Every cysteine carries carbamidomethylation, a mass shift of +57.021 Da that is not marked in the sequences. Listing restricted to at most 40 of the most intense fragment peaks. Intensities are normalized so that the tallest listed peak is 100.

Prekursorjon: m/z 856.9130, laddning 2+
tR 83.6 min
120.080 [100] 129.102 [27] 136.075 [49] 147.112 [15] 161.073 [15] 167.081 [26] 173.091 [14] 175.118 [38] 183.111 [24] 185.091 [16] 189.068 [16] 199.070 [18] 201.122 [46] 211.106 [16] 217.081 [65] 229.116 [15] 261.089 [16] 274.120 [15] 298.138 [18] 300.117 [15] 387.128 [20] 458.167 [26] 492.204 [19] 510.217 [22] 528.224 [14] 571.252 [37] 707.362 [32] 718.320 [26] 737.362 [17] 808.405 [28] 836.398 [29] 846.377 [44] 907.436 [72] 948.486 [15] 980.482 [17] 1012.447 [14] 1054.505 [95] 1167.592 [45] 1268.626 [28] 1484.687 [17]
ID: EVDTTLFAEFQAWR [99%]
Modified residues: none
Molecular formula: C79H113N19O24
Error: -5.3 ppm
Bonds covered: 8 of 13
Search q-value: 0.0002
Source protein: Guanine nucleotide exchange factor for Rab-3A (Rab3il1, Q8VDV3)
Species: Mus musculus
Neutral mass: 1711.811 Da
Peak annotations: immonium F (120.080); y1 (175.118); int DT-H2O (199.070); a2 (201.122); b2-H2O (211.106); int DT (217.081); b2 (229.116); b5-H2O (528.224); y5 (707.362); y6 (836.398); y7 (907.436); y8 (1054.505); y9 (1167.592); y10 (1268.626); y12 (1484.687)

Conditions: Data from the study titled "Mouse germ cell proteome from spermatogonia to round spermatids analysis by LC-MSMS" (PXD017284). Taxonomy: Mus musculus. Experimental condition: material: male germ cells; fraction: fraction 2. The proteins underwent trypsin digestion. Instrument: Q Exactive HF; fragmentation: HCD.